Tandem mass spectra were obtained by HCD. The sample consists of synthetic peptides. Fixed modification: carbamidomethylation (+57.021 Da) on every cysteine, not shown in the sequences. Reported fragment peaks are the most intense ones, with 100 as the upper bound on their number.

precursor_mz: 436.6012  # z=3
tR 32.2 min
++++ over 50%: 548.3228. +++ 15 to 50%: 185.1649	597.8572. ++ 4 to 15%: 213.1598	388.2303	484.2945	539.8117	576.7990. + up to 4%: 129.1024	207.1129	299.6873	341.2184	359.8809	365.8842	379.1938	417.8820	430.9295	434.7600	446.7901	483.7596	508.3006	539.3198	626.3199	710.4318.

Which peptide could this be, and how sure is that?
LVQVRNPLNVR (secure, 99%)

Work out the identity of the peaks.
388.2303,y3
299.6873,y5 2+
434.7600,y7 2+
484.2945,y8 2+
548.3228,y9 2+
365.8842,y9 3+
597.8572,y10 2+
213.1598,b2
341.2184,b3
710.4318,b6
539.8117,y9-NH3 2+
185.1649,a2
430.9295,precursor-NH3 3+